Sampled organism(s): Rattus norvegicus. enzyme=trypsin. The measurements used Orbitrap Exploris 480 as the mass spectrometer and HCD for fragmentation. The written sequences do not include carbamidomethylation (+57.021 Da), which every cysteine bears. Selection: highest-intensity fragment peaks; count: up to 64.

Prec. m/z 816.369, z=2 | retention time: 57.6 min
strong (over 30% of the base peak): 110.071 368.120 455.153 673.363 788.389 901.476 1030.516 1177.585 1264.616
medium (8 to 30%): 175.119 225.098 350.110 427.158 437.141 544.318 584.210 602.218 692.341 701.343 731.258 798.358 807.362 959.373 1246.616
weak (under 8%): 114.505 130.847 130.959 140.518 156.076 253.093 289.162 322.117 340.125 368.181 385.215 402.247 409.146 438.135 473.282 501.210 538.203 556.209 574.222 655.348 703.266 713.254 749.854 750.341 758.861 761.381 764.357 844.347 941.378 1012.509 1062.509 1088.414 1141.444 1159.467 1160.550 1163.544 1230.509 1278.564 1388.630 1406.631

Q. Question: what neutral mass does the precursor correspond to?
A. Evaluating 2 × (m/z − 1.00728) gives 1630.723 Da.

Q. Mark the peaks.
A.
y1 175.12
y2 289.16
y3 402.25
y4 473.28
y5 544.32
y6 673.36
y7 788.39
y8 901.48
y9 1030.52
y10 1177.59
y11 1264.62
y12^2+ 701.34
y13^2+ 758.86
b3 368.12
b4 455.15
b5 602.22
b6 731.26
b7 844.35
b8 959.37
b9 1088.41
b10 1159.47
y3-NH3 385.22
y6-H2O 655.35
y9-H2O 1012.51
y10-NH3 1160.55
y11-H2O 1246.62
y12-H2O^2+ 692.34
y13-H2O^2+ 749.85
y13-NH3^2+ 750.34
b3-H2O 350.11
b4-H2O 437.14
b5-H2O 584.21
b6-H2O 713.25
b10-H2O 1141.44
a3 340.13
a4 427.16
a5 574.22
a6 703.27
precursor-H2O^2+ 807.36
internal-HS 225.10
internal-DH 253.09
internal-HSFE 501.21
imm. H 110.07

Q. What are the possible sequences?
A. DDHSFELDEAALNR
Assignment confidence: near certain, 99%
Lower-ranked matches: none in contention

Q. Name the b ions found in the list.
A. b3, b4, b5, b6, b7, b8, b9 and b10.